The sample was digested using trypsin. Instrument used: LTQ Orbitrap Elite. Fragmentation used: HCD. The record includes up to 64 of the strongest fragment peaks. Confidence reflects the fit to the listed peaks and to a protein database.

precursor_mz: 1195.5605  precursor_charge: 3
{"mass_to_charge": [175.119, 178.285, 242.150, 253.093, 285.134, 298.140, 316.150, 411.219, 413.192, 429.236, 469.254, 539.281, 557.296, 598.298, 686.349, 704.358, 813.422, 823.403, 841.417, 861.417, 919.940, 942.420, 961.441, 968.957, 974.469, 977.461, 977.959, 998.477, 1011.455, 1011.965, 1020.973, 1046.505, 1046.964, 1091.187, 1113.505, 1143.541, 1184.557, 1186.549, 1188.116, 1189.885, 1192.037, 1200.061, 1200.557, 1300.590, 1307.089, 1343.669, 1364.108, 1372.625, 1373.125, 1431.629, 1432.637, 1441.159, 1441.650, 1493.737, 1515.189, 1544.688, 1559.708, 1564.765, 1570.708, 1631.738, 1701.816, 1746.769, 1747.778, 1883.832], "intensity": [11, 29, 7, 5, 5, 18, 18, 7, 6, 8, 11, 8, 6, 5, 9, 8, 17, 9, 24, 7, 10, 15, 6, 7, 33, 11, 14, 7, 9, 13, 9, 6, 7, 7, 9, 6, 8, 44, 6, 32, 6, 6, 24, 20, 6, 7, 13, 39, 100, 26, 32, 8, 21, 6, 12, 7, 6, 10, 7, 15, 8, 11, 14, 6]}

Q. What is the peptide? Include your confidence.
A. ESVLQFHPQANIEAHHDSIMNPDYNVEFFR
Chance of being right: 99%

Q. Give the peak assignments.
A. [(175.119, "y1"), (242.150, "int. LQ"), (253.093, "int. HD"), (285.134, "int. FH"), (298.140, "b3-H2O"), (316.150, "b3"), (411.219, "b4-H2O"), (413.192, "int. QFH"), (429.236, "b4"), (469.254, "y3"), (539.281, "b5-H2O"), (557.296, "b5"), (598.298, "y4"), (686.349, "b6-H2O"), (704.358, "b6"), (813.422, "a7"), (823.403, "b7-H2O"), (841.417, "b7"), (919.940, "b16++"), (942.420, "y15++"), (968.957, "b17-NH3++"), (974.469, "y7"), (977.461, "b17++"), (977.959, "b17++ isotope"), (1011.965, "b18-H2O++"), (1020.973, "b18++"), (1186.549, "y9"), (1189.885, "prec-NH3+++"), (1200.061, "b21++"), (1300.590, "y10"), (1364.108, "y23-NH3++"), (1372.625, "y23++"), (1373.125, "y23++ isotope"), (1431.629, "y11"), (1432.637, "y24-NH3++"), (1441.159, "y24++"), (1441.650, "y24++ isotope"), (1493.737, "b13"), (1564.765, "b14"), (1631.738, "y13"), (1701.816, "b15"), (1746.769, "y14"), (1747.778, "y14 isotope"), (1883.832, "y15")]

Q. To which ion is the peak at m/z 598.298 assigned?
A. That's y4 at m/z 598.298, in other words the last 4 residues (EFFR), charge 1+.